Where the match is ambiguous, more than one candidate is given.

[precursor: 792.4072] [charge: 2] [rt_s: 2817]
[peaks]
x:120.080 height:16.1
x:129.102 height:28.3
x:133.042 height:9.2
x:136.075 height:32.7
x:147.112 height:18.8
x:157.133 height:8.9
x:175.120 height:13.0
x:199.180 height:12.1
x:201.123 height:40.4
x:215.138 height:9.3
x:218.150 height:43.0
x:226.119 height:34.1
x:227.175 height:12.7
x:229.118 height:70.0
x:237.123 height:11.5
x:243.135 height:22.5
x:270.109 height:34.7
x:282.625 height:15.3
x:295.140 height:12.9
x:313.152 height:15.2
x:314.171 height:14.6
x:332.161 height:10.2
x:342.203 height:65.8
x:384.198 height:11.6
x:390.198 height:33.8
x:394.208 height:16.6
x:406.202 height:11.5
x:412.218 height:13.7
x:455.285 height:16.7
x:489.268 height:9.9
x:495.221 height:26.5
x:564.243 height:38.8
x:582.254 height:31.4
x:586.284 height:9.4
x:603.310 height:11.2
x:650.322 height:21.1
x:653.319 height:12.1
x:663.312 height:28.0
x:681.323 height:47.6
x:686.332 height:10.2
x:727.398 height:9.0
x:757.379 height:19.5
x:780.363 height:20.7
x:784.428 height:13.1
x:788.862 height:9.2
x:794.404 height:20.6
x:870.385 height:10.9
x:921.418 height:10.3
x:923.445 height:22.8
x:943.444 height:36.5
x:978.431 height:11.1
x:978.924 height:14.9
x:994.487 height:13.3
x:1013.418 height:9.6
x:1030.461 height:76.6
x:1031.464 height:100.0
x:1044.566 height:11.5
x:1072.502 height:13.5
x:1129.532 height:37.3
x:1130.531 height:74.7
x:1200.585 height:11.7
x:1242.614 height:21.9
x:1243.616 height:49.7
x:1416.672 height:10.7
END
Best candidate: DIILVSYC(+57.02)TLGSSR [almost certain]
Mass error: -1.7 ppm | Protein match: 3-alpha-hydroxysteroid dehydrogenase type 1 (Akr1c14, Q91WT7) | Location: 210-223 | Taxon: Mus musculus | Neutral mass: 1582.800 Da
Annotated peaks:
133.042 immonium C(cam)
136.075 immonium Y
175.120 y1
201.123 a2
229.118 b2
332.161 y3-NH3
342.203 b3
406.202 y4
455.285 b4
603.310 y6-NH3
780.363 y7
943.444 y8
1030.461 y9
1129.532 y10
1242.614 y11

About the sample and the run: The sample originates from Mus musculus. Recorded for this sample: material: liver; extract: carbamyl-lysine peptide immunoenrichment. Digest: trypsin. Data were collected with HCD fragmentation on Orbitrap Fusion Lumos.